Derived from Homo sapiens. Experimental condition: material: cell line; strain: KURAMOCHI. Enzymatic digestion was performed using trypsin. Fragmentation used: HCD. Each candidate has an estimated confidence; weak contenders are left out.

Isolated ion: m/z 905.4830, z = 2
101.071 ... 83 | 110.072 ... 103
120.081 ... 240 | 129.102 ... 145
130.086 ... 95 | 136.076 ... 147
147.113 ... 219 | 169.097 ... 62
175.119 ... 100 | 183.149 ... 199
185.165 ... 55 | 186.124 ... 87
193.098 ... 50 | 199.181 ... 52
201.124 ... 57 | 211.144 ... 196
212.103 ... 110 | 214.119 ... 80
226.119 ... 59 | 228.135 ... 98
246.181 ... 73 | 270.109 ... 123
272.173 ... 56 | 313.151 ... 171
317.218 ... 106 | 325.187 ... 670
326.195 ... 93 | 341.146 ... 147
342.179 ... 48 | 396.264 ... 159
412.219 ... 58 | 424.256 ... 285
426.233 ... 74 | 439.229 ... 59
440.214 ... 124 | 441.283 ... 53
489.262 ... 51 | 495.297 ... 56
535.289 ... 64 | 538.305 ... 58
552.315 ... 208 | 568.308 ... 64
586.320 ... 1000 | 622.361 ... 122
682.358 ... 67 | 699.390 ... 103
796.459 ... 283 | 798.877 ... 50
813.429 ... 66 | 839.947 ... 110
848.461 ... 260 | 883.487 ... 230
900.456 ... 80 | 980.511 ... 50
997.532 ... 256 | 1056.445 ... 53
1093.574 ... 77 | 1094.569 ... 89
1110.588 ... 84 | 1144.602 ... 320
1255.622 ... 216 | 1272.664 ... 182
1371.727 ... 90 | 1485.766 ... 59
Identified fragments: 147.113 = y1 | 246.181 = y2 | 317.218 = y3 | 489.262 = y5 | 586.320 = y6 | 796.459 = y8 | 883.487 = y9 | 997.532 = y10 | 1144.602 = y11 | 1272.664 = y12 | 1371.727 = y13 | 1485.766 = y14 | 848.461 = y16^2+ | 212.103 = b2 | 325.187 = b3 | 439.229 = b4 | 538.305 = b5 | 813.429 = b7 | 129.102 = y1-18 | 130.086 = y1-17 | 568.308 = y6-18 | 980.511 = y10-17 | 1255.622 = y12-17 | 839.947 = y16-17^2+ | 183.149 = PL-28 internal | 186.124 = NV-28 internal | 211.144 = PL internal | 214.119 = NV internal | 228.135 = LN internal | 270.109 = PGD internal | 341.146 = PGDA internal | 342.179 = NVQ internal | 412.219 = NSPL internal | 424.256 = PLNV internal | 440.214 = PGDAV internal | 552.315 = PLNVQ internal | 101.071 = imm(Q) | 120.081 = imm(F)
Proposed sequence: [Carbamyl]-APLNVQFNSPLPGDAVK
Chance of being right: 0.99
Modifications: carbamylation on the N-terminus
Precursor error: +5.2 ppm
Matched intensity: 76%
From protein: Filamin-B (FLNB, O75369)
Location: 878-894
Organism: Homo sapiens
Stretches of unproven order: P10-L11, G13-D14